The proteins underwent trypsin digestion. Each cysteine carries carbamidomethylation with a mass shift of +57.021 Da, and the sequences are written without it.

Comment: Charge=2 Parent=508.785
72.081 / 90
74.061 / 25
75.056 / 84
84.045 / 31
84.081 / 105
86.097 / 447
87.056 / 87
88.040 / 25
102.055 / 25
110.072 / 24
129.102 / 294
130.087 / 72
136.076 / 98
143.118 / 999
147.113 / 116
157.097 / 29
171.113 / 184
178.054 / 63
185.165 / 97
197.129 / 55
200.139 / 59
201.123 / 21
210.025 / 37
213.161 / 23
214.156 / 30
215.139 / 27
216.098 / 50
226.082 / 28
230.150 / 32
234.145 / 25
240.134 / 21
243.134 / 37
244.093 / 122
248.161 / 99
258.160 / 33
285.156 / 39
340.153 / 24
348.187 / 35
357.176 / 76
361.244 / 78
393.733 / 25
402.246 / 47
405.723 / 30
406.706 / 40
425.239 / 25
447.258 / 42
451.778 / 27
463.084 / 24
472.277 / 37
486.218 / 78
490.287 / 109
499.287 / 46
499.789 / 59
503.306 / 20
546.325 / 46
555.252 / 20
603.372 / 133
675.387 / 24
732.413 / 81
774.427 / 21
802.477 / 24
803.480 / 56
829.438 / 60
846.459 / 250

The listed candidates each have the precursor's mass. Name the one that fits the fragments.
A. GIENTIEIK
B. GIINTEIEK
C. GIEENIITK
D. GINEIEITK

D

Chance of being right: 0.99
Explained peaks:
  74.061 Imm-T
  84.045 Imm-E-H2O
  84.081 Imm-K-NH3
  86.097 Imm-L/I
  87.056 Imm-N
  102.055 Imm-E
  129.102 y1-H2O
  130.087 y1-NH3
  143.118 a2
  147.113 y1
  171.113 b2
  197.129 int. IT-H2O
  215.139 int. IT
  216.098 int. NE-CO
  226.082 int. NE-H2O
  230.150 y2-H2O
  243.134 int. EI
  244.093 int. NE
  248.161 y2
  285.156 b3
  357.176 int. INE
  361.244 y3
  472.277 y4-H2O
  486.218 int. NEIE
  490.287 y4
  603.372 y5
  732.413 y6
  829.438 y7-NH3
  846.459 y7